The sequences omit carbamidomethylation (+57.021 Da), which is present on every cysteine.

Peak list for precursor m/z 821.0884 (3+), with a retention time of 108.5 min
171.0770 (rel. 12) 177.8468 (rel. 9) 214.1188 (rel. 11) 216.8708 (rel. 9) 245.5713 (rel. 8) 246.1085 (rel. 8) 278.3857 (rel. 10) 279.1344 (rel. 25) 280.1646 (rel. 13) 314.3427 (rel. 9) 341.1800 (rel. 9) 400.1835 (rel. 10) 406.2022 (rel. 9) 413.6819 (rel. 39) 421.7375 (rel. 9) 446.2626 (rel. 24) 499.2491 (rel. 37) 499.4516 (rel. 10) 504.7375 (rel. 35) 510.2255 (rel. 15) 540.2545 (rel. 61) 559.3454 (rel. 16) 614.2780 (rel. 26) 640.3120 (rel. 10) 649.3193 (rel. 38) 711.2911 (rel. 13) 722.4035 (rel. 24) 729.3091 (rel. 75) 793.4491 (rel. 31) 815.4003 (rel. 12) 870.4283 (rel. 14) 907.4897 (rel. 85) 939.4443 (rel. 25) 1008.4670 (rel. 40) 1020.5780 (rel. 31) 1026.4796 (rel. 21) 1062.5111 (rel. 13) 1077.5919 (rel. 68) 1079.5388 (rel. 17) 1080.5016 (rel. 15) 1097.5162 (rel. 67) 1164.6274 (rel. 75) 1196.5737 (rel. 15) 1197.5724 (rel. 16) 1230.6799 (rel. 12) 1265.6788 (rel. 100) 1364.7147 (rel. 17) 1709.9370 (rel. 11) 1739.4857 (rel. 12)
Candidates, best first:
* PSTNVDDPLSAVTSGINAYLEAVK: almost certain, 99%
Chemical formula: C107H173N27O39
Calculated monoisotopic mass: 2460.2384 Da
Matched intensity: 68%
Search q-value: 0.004
From protein: Ribosomal RNA-processing protein 12 (RRP12, Q12754)
Position in protein: 1143-1166
Precursor neutral mass: 2460.243 Da
Assignments:
- 446.2626: y4
- 559.3454: y5
- 722.4035: y6
- 793.4491: y7
- 907.4897: y8
- 1020.5780: y9
- 1077.5919: y10
- 1164.6274: y11
- 1265.6788: y12
- 400.1835: b4
- 499.2491: b5
- 614.2780: b6
- 729.3091: b7
- 939.4443: b9
- 1026.4796: b10
- 1097.5162: b11
- 1196.5737: b12
- 1079.5388: y21-H2O(2+)
- 711.2911: b7-H2O
- 1008.4670: b10-H2O
- 1080.5016: b11-NH3
- 815.4003: p-NH3(3+)
- 214.1188: internal NV
- 246.1085: internal TSG
- 1197.5724: b12 isotope

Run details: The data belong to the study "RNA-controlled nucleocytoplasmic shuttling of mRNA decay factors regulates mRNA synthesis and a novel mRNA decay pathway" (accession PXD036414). This sample is of Saccharomyces cerevisiae origin. Proteolysis was carried out with trypsin. How were the spectra acquired? On Q Exactive, using HCD.